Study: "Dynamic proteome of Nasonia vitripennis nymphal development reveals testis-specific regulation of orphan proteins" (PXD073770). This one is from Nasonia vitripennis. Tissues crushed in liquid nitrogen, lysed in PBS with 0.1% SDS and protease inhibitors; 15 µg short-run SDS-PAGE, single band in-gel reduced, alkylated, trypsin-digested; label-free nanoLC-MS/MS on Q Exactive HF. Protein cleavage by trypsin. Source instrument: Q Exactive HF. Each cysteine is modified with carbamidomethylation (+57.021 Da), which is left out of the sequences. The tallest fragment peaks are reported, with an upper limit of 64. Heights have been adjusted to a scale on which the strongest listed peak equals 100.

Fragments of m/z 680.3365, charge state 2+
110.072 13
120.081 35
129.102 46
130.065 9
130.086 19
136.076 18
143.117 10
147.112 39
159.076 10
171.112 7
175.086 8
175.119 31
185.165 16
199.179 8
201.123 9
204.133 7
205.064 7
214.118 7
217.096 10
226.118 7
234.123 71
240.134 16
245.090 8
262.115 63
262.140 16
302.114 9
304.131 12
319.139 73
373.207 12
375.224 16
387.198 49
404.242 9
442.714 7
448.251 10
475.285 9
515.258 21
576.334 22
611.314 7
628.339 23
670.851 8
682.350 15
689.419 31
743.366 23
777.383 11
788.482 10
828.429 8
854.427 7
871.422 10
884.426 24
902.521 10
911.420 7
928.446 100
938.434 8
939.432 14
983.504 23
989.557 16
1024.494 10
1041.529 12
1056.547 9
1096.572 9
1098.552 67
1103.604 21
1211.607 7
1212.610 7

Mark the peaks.
175.119 is y1 | 387.198 is y3 | 515.258 is y4 | 628.339 is y5 | 743.366 is y6 | 871.422 is y7 | 928.446 is y8 | 1041.529 is y9 | 1098.552 is y10 | 262.115 is b2 | 319.139 is b3 | 611.314 is y5-NH3 | 911.420 is y8-NH3 | 1024.494 is y9-NH3 | 245.090 is b2-NH3 | 302.114 is b3-NH3 | 234.123 is a2 | 143.117 is int(GI-CO) | 171.112 is int(GI) | 226.118 is int(QP) | 120.081 is imm(F)

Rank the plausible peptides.
NFGIGQDIQPDR - very strong, 99%
Looks chimeric with: ASVNSNVITASLGK/2 at m/z 680.88, with 147.112 is y1 | 159.076 is b2 | 204.133 is y2 | 475.285 is y5 | 576.334 is y6 | 689.419 is y7 | 788.482 is y8 | 989.557 is y10 | 1103.604 is y11